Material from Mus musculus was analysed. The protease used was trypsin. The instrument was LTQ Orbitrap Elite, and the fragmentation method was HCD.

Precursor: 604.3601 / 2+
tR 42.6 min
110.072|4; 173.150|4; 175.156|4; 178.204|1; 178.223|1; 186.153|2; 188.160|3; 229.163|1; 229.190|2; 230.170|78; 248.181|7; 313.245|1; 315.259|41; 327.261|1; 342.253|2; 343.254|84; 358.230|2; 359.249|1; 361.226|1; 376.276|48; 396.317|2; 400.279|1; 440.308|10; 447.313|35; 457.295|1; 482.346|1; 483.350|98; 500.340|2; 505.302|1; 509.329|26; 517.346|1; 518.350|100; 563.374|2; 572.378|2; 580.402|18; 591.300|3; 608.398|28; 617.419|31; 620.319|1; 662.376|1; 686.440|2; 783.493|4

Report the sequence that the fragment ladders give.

From precursor m/z 604.3601 and charge 2+, the neutral mass comes to 1206.706 Da.

y ions read from the C-terminal end; the starting point is water plus a proton (19.018):
y1 376.276: +357.258 = K(+229.16)
y2 447.313: +71.037 = A
y3 518.350: +71.037 = A
y4 617.419: +99.069 = V
The gap from the last y ion to the whole peptide (MH+) is 590.29, which corresponds to residues left unassigned

b ions in order from the N-terminus, measured from a proton (1.007):
b1 343.254: +342.247 = L/I with the terminal +229.16
b2 440.308: +97.054 = P
b3 591.300: +150.992 = C(+47.98)

The match is [+229.1629]-LPC[+47.9847]VAAK[+229.1629] (calculated mass 1206.705 Da). Telling L from I takes more than these masses.

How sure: 90%
Matched peaks: cleaved tag at 230.17; a1 at 315.26; b1 at 343.25; y1-NH3 at 359.25; y1 at 376.28; b2 at 440.31; y2 at 447.31; y3-H2O at 500.34; y3 at 518.35; b3 at 591.30; y4 at 617.42